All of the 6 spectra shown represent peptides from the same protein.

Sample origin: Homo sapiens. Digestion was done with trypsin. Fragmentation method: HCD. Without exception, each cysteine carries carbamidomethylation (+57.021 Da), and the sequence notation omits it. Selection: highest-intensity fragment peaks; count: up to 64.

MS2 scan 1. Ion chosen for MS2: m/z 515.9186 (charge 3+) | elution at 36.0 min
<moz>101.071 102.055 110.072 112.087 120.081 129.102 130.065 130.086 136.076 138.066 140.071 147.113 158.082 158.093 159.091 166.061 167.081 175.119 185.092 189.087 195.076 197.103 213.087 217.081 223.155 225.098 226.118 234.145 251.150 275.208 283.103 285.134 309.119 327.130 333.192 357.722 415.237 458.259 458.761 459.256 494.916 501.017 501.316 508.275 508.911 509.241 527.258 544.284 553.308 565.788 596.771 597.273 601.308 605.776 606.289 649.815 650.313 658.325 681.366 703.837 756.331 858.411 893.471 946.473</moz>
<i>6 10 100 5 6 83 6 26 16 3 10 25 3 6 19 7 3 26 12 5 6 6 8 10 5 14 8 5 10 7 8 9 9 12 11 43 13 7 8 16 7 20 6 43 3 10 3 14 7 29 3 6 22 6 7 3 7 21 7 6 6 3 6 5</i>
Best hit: ETNADWDGRPTKR
Probability correct: 99%
Identified fragments:
357.722 y6²⁺
508.275 y8²⁺
565.788 y9²⁺
175.119 y1
601.308 y10²⁺
658.325 y11²⁺
159.091 imm W
415.237 y7²⁺
327.130 b3-H2O
102.055 a1
213.087 b2-H2O
501.316 y4
158.093 y1-NH3
112.087 imm R-NH3
649.815 y11-NH3²⁺

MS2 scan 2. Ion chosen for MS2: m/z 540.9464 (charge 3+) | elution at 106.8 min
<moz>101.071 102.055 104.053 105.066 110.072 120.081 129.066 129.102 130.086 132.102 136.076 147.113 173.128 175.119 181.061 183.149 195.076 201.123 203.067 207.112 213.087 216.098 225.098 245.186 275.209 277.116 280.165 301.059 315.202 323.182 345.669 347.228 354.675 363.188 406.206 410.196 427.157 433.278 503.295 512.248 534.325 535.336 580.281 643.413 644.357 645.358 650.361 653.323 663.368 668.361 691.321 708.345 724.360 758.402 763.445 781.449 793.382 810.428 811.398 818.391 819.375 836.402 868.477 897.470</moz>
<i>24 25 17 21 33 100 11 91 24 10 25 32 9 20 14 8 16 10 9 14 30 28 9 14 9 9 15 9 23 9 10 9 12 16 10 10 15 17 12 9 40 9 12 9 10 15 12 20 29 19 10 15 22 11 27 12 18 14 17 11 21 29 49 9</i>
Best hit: SDSHLLASFETGTKK
Probability correct: 99%
Identified fragments:
120.081 imm F
129.102 y1-H2O
534.325 y5
110.072 imm H
147.113 y1
663.368 y6
102.055 imm E
130.086 y1-NH3
724.360 b7
653.323 b6
793.382 b8-H2O
433.278 y4
811.398 b8
427.157 b4
645.358 y6-H2O
810.428 y7
758.402 y14-H2O²⁺
406.206 b8²⁺
323.182 y6-H2O²⁺
897.470 y8
275.209 y2
203.067 b2

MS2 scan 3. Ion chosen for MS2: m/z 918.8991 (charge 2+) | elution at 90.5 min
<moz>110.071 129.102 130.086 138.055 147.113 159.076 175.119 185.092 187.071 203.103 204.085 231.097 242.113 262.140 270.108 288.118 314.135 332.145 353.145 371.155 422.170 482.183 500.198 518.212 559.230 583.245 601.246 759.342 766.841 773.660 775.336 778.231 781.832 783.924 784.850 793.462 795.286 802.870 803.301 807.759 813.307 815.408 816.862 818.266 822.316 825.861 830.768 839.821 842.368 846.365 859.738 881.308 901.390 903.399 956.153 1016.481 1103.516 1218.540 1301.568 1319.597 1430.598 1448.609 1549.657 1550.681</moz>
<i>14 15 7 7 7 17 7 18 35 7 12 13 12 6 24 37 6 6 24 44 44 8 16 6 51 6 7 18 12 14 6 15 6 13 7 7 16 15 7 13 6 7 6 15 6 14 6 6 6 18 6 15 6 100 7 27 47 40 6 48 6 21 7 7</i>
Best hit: DATTETDSLGSSLHCDK
Probability correct: 99%
Identified fragments:
903.399 y8
559.230 y4
1319.597 y12
1103.516 y10
422.170 y3
371.155 b4-H2O
1218.540 y11
288.118 b3
187.071 b2
1016.481 y9
270.108 b3-H2O
1448.609 y13
759.342 y6
846.365 y7
185.092 int(TT-H2O)
159.076 a2
500.198 b5-H2O
129.102 y1-H2O
825.861 y15²⁺
110.071 imm H
231.097 int(TE)
766.841 y14-NH3²⁺
1549.657 y14
803.301 b8-H2O
147.113 y1
203.103 int(TT)
601.246 b6-H2O
130.086 y1-NH3
262.140 y2
775.336 y14²⁺
332.145 int(TTE)
518.212 b5
314.135 int(TTE-H2O)
816.862 y15-H2O²⁺
1301.568 y12-H2O
1430.598 y13-H2O

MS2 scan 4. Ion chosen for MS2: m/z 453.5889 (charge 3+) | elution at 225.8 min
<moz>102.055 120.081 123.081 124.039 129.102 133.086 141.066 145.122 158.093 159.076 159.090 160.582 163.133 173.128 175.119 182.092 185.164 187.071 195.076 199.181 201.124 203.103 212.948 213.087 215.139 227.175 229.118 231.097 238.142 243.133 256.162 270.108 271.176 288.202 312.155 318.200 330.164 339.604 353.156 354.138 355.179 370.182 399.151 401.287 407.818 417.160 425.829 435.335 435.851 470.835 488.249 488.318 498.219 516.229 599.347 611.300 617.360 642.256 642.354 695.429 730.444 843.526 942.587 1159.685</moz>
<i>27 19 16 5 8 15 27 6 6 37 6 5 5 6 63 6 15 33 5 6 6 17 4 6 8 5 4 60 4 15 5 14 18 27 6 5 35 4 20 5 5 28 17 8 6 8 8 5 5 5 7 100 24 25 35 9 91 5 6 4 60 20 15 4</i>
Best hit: GETEVILESILR
Probability correct: 99%
Identified fragments:
488.318 y4
617.360 y5
175.119 y1
730.444 y6
231.097 int(ET)
159.076 a2
330.164 int(TEV)
599.347 y5-H2O
187.071 b2
288.202 y2
102.055 imm E
516.229 b5
498.219 b5-H2O
843.526 y7
271.176 y2-NH3
399.151 b4-H2O
203.103 int(ET-CO)
243.133 int(LE)
270.108 b3-H2O
611.300 b6-H2O
215.139 int(LE-CO)
417.160 b4
401.287 y3
312.155 int(TEV-H2O)
199.181 int(IL-CO)
213.087 int(ET-H2O)
158.093 y1-NH3
173.128 int(SI-CO)
201.124 int(SI)
227.175 int(IL)
229.118 int(EV)

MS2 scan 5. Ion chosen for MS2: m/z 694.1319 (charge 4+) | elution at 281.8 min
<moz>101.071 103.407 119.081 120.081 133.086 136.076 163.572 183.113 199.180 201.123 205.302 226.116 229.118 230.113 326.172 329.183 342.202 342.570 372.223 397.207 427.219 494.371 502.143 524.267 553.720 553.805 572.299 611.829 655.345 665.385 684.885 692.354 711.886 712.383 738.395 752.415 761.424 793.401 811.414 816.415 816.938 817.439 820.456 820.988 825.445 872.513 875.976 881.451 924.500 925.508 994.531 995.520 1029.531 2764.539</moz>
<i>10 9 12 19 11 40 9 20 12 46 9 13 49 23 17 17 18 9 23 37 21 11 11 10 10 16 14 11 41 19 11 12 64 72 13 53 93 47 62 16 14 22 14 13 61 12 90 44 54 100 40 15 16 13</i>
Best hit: TPLDPVSTIVTQVLSEVIESHRPQK
Probability correct: 95%
Identified fragments:
925.508 y16²⁺
761.424 y13²⁺
875.976 y15²⁺
712.383 y12²⁺+i
711.886 y12²⁺
811.414 b8
825.445 y14²⁺
924.500 b9
752.415 y6
229.118 int(LD)
793.401 b8-H2O
201.123 int(VT)
881.451 y7
655.345 y11²⁺
994.531 y8
372.223 y3
230.113 int(TQ)
817.439 y14-NH3²⁺+i
427.219 b4
183.113 int(VT-H2O)
665.385 y5
342.202 int(EVI)
326.172 int(PLD)
329.183 int(VTQ)
816.938 y14-NH3²⁺
226.116 int(PQ)
692.354 b7-H2O
611.829 y10²⁺
524.267 b5
101.071 imm Q

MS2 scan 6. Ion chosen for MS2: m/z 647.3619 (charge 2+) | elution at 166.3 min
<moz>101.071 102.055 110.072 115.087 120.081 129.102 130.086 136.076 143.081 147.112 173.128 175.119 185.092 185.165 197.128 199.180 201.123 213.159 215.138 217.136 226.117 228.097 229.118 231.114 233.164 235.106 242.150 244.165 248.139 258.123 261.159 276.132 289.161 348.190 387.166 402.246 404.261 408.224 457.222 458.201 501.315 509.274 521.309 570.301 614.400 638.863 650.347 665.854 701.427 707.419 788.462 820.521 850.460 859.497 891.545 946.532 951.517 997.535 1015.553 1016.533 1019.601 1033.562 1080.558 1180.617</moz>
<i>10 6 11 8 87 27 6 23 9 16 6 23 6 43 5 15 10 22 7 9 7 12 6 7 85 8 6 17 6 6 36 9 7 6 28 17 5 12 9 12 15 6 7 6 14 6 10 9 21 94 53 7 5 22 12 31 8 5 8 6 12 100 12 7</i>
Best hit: LFSSASSLVLNR
Probability correct: 99%
Identified fragments:
1033.562 y10
120.081 imm F
233.164 a2
788.462 y7
185.165 int(LV-CO)
261.159 b2
946.532 y9
175.119 y1
859.497 y8
213.159 int(LV)
701.427 y6
402.246 y3
501.315 y4
614.400 y5
201.123 int(SL)
235.106 int(FS)
1015.553 y10-H2O
289.161 y2
1180.617 y11
173.128 int(SL-CO)
348.190 b3
1016.533 y10-NH3

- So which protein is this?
  Fibrous sheath-interacting protein 2 (FSIP2, Q5CZC0).